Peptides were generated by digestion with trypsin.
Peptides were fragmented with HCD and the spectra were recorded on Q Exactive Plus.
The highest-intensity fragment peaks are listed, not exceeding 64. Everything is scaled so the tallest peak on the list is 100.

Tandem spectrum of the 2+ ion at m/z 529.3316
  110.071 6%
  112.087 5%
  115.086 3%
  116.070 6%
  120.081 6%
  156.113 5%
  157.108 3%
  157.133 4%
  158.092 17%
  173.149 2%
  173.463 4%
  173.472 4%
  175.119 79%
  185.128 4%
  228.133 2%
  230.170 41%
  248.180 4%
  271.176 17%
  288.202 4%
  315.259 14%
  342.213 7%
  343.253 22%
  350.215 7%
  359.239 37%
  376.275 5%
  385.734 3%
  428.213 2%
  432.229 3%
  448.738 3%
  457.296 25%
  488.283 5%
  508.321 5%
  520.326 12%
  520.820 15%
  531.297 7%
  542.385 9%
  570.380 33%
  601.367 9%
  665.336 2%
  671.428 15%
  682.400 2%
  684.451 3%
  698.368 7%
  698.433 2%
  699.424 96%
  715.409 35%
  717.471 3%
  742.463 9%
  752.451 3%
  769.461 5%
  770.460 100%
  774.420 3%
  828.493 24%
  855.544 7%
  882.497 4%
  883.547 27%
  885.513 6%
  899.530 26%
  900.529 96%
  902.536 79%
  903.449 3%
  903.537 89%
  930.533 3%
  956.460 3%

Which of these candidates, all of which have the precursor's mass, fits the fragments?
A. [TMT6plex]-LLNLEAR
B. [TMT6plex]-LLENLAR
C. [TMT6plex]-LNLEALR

Best fit: C

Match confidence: confident
Assigned peaks:
m/z 112.087: immonium R-NH3
m/z 157.108: y1-H2O+
m/z 157.133: internal AL-CO
m/z 158.092: y1-NH3+
m/z 175.119: y1+
m/z 185.128: internal AL
m/z 228.133: internal NL
m/z 230.170: whole tag
m/z 271.176: y2-NH3+
m/z 288.202: y2+
m/z 315.259: a1+
m/z 342.213: y3-NH3+
m/z 343.253: b1+
m/z 359.239: y3+
m/z 428.213: internal NLEA
m/z 457.296: b2+
m/z 488.283: y4+
m/z 520.326: precursor-H2O++
m/z 520.820: precursor-NH3++
m/z 542.385: a3+
m/z 570.380: b3+
m/z 601.367: y5+
m/z 671.428: a4+
m/z 682.400: b4-NH3+
m/z 699.424: b4+
m/z 715.409: y6+
m/z 742.463: a5+
m/z 752.451: b5-H2O+
m/z 770.460: b5+
m/z 855.544: a6+
m/z 883.547: b6+